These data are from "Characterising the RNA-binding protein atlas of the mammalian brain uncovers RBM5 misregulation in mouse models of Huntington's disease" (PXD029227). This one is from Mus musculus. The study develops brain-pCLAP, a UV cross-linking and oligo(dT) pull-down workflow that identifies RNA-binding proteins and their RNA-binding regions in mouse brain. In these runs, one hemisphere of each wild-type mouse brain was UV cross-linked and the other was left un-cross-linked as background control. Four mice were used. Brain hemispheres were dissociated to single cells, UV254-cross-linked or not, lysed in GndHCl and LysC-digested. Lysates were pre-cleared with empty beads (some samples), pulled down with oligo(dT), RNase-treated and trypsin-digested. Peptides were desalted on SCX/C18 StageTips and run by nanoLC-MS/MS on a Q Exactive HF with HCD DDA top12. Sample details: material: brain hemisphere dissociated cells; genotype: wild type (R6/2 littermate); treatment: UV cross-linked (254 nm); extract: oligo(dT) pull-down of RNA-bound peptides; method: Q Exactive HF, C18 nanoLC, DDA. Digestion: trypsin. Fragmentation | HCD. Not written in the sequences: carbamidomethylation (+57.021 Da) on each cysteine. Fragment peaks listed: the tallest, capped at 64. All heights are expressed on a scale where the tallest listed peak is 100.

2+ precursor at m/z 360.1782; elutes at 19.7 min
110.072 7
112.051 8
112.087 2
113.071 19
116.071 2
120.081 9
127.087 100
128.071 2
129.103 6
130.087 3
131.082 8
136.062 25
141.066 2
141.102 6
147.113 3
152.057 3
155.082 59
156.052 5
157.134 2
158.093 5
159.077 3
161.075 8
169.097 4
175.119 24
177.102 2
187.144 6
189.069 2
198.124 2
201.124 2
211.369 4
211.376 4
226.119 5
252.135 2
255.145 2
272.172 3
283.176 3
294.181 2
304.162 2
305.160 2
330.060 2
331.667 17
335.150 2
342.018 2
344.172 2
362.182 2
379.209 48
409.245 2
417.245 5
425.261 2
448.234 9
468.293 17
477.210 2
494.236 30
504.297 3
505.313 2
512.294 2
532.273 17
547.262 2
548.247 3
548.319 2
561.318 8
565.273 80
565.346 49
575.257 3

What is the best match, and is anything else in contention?
GPAN(deam)GFR
Certainty: confident

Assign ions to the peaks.
Imm-R-NH3 = 112.087, Imm-F = 120.081, a2 = 127.087, internal PA-CO = 141.102, b2 = 155.082, y1-NH3 = 158.093, internal PA = 169.097, y1 = 175.119, a3 = 198.124, b3 = 226.119, y2-NH3 = 305.160, y6++ = 331.667, y3-NH3 = 362.182, y3 = 379.209, y4-NH3 = 477.210, y4 = 494.236, y5-NH3 = 548.247, y5 = 565.273